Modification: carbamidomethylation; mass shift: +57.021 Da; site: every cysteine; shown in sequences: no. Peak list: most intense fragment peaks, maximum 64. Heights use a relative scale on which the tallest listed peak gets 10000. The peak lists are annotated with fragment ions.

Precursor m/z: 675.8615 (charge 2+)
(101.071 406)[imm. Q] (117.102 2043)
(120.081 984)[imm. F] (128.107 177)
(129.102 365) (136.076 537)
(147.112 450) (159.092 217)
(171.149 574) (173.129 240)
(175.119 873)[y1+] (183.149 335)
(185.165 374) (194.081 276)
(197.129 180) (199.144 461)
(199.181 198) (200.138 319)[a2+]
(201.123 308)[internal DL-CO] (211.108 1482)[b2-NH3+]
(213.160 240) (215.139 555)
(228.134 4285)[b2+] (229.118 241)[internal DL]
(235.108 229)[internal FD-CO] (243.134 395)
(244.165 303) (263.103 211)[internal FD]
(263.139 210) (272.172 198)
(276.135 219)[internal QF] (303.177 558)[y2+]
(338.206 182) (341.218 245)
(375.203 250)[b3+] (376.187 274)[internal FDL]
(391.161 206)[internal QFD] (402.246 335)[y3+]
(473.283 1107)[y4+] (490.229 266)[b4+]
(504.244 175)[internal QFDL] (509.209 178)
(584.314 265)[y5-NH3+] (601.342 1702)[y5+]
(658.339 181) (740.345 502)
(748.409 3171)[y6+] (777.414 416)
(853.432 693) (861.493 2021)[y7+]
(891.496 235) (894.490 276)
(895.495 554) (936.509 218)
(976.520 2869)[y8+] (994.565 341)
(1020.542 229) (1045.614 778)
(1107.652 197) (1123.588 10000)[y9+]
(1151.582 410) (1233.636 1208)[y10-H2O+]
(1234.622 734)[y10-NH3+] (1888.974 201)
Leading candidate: VQFDLFQAVQR
Conf.: secure
Next best: none
Mods: none | Calculated mass: 1349.7092 Da | Error: -0.5 ppm | Intensity explained: 71%

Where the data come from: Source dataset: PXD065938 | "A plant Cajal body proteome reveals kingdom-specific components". The sample was prepared from Nicotiana benthamiana. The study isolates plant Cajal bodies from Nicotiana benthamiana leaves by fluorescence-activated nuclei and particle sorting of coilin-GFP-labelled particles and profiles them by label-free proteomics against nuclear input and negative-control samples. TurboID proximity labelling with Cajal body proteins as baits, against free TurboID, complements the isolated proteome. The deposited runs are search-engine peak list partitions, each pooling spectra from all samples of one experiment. Peptides were generated by digestion with trypsin. Where isotope peaks gave a fragment's charge, it was converted to its singly charged m/z.